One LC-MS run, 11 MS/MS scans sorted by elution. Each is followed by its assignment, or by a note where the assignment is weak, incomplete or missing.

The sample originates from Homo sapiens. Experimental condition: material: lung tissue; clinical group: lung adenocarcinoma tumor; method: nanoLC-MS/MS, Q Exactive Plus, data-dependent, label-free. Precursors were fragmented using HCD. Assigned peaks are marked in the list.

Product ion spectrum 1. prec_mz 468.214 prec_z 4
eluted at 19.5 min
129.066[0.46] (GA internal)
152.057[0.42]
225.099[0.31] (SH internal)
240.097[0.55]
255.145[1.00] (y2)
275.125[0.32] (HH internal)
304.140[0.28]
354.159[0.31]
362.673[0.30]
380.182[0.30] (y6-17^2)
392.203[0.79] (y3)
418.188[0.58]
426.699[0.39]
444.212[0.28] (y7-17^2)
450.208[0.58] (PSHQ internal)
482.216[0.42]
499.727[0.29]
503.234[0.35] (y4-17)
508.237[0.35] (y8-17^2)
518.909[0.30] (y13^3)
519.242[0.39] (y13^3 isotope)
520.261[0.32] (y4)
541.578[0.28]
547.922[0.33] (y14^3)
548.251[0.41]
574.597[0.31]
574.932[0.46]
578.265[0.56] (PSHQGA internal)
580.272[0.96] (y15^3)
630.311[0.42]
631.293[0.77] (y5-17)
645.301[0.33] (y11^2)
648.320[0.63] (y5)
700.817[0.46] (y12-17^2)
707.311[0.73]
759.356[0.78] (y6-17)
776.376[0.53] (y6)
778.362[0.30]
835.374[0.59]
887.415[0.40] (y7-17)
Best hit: MPSHQGAEQQQQQHHV
P(correct): 0.99
Formula: C76H116N28O26S
Taxon: Homo sapiens

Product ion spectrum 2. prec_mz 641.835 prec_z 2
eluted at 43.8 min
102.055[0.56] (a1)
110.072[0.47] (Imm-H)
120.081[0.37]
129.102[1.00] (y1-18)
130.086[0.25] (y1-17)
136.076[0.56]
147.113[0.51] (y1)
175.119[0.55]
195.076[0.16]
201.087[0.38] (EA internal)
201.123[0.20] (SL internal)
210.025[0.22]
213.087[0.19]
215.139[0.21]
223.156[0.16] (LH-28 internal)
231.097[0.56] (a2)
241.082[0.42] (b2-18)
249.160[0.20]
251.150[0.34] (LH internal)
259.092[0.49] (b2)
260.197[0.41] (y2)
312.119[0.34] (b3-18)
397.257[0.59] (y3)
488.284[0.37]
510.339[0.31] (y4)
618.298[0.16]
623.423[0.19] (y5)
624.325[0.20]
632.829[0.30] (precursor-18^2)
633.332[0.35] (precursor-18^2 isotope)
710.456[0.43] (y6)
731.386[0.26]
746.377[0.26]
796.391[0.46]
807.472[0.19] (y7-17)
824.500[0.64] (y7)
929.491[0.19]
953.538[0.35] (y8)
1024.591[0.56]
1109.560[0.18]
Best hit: EEAENSLLHLK
P(correct): 0.99
Formula: C55H91N15O20
Taxon: Homo sapiens

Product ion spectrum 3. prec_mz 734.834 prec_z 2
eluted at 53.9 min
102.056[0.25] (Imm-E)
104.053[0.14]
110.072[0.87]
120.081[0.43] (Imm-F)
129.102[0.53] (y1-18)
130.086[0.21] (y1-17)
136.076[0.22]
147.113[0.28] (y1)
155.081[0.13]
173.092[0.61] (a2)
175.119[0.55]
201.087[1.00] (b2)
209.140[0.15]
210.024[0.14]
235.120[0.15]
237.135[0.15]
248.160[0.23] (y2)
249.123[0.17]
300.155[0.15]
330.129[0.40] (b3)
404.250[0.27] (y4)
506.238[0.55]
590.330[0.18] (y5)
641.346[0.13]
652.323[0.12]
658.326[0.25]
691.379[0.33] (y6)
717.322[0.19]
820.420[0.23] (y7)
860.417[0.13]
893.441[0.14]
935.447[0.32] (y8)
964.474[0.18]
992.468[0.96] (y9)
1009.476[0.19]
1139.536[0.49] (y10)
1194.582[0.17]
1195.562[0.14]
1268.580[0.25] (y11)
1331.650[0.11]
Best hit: AEEFGN(deam)ETWGVTK
P(correct): 0.99
Formula: C65H93N15O24
Taxon: Homo sapiens

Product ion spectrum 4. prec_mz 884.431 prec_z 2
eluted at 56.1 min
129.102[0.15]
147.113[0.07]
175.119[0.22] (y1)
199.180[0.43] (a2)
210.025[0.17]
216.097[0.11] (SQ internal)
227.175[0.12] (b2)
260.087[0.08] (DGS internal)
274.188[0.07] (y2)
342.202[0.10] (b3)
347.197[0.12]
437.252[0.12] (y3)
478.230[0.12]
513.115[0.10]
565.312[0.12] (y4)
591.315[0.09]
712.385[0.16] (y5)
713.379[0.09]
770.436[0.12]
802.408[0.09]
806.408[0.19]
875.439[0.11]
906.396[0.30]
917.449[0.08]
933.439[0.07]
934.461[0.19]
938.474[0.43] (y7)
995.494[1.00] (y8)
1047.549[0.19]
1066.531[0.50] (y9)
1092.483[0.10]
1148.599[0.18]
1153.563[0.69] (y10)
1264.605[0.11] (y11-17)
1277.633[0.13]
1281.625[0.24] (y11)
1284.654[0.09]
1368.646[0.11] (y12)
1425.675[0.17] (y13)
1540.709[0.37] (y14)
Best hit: LIDGSQSAGPEFQYVR picked at isotope +1
P(correct): 0.90
Formula: C78H119N21O26
Taxon: Homo sapiens

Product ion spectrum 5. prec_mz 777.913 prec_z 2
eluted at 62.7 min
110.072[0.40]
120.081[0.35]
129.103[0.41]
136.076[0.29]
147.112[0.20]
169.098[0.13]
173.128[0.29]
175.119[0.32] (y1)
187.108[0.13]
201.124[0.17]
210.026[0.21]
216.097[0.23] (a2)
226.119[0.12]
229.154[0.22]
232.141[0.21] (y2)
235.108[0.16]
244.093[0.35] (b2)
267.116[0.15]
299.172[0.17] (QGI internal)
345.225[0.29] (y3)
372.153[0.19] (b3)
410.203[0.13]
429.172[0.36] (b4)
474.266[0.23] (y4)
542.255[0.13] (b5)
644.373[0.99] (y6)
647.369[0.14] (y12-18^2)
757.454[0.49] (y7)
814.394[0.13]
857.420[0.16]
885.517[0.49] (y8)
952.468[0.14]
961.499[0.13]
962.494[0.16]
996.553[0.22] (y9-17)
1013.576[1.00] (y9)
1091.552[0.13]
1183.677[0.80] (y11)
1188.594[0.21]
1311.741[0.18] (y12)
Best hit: NEQGIQQIGLELGR
P(correct): 0.99
Formula: C65H111N21O23
Taxon: Homo sapiens

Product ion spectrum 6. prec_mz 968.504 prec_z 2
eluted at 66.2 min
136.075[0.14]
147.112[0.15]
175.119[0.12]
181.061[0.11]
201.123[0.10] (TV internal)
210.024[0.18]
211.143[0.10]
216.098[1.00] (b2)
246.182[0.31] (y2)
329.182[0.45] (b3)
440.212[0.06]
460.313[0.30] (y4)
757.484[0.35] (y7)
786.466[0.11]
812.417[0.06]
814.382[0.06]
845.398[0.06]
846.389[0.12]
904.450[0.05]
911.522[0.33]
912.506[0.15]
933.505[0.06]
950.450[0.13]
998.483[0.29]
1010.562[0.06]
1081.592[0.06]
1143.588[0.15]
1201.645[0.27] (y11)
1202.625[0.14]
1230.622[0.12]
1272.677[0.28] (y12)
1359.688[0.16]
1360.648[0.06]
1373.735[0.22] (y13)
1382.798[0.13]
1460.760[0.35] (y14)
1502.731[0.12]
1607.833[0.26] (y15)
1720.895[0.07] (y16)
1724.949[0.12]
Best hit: SQIFSTASDNQPTVTIKV
P(correct): 0.99
Formula: C84H138N22O30
Taxon: Homo sapiens

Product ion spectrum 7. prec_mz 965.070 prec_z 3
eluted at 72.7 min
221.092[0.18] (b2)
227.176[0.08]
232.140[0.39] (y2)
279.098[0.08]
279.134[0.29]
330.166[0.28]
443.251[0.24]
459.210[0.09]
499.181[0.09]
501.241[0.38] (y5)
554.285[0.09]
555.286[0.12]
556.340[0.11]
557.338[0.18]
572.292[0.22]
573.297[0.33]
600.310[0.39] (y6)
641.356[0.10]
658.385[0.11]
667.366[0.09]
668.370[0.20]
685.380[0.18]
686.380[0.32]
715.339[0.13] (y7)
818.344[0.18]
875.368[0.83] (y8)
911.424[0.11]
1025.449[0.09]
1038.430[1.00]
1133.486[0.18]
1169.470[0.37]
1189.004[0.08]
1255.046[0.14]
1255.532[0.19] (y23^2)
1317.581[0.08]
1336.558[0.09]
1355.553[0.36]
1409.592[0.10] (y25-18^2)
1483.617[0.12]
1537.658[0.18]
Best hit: GYYNQSEAGSHTIQMMYGC(cam)DVGPDGR
P(correct): 0.80
Runners-up: GYYNQSEAGSHTIQMMGYC(cam)DVGPDGR - 0.10
The order of two neighbouring residues is in doubt.

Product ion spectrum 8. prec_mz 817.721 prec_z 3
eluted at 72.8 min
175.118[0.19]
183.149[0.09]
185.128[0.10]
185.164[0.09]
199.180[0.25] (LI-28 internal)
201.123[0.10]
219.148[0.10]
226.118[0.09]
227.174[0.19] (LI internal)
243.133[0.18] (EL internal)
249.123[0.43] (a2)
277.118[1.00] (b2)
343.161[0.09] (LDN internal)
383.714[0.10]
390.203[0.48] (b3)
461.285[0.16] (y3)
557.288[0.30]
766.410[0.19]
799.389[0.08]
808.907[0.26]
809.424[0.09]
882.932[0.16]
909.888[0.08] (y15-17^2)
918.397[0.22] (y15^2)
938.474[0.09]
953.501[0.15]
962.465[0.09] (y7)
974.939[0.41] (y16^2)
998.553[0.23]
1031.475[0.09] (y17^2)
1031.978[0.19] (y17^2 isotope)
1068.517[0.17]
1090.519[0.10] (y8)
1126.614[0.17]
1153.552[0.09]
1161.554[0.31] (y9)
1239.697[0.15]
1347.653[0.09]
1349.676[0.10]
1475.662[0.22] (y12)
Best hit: FELILDNMGEQAQEQEDWKK
P(correct): 0.90
Formula: C107H163N27O37S
Taxon: Homo sapiens

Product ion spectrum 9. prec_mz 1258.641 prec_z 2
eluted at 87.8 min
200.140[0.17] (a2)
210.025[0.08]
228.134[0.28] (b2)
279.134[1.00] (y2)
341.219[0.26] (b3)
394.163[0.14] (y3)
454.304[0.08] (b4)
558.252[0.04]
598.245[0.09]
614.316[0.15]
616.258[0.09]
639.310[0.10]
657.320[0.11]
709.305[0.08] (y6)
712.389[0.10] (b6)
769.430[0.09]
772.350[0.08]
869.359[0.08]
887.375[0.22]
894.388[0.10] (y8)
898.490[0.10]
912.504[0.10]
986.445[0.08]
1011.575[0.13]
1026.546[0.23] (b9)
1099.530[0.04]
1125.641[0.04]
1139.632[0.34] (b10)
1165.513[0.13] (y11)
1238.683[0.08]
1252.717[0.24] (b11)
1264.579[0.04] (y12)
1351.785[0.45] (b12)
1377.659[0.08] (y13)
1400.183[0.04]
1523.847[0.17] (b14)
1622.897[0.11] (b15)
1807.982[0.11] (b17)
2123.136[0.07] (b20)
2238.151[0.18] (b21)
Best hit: NIILEEGKEILVGDVGQTVDDPY
P(correct): 0.99
Formula: C111H178N26O40
Taxon: Homo sapiens

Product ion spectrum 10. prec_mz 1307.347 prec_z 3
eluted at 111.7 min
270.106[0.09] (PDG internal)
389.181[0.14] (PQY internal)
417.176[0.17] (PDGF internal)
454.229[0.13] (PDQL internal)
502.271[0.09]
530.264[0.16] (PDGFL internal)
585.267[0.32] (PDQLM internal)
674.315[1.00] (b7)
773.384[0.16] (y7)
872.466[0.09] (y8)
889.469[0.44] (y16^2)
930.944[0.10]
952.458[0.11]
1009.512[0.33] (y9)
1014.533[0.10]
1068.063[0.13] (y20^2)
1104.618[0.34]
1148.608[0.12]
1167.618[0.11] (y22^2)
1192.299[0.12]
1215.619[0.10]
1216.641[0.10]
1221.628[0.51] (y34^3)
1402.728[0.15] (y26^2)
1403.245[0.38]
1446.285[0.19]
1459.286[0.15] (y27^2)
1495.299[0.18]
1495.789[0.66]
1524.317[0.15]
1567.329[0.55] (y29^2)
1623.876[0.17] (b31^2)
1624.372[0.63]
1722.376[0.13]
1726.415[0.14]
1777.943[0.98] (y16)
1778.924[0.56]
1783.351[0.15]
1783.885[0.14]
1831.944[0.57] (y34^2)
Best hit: ASVPDGFLSELTQQLAQATGKPPQYIAVHVVPDQLMA
P(correct): 0.90
Formula: C176H279N45O54S
Taxon: Homo sapiens

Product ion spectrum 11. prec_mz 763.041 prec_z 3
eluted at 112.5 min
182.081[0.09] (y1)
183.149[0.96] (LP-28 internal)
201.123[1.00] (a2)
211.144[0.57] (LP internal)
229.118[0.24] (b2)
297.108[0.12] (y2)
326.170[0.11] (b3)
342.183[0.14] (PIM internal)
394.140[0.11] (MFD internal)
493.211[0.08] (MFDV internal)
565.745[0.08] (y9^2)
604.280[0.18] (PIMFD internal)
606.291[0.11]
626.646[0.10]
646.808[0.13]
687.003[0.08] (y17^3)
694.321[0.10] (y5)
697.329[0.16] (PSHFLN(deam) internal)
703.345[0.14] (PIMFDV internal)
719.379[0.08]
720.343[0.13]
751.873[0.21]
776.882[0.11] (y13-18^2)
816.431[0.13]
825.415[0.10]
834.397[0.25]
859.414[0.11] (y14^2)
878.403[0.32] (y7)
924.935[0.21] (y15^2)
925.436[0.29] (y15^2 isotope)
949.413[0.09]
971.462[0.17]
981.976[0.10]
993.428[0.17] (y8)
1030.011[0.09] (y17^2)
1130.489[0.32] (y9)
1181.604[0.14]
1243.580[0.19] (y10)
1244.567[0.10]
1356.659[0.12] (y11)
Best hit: DLPIMFDVLIHDPSHFLN(deam)Y
P(correct): 0.99
Formula: C108H155N23O30S
Taxon: Homo sapiens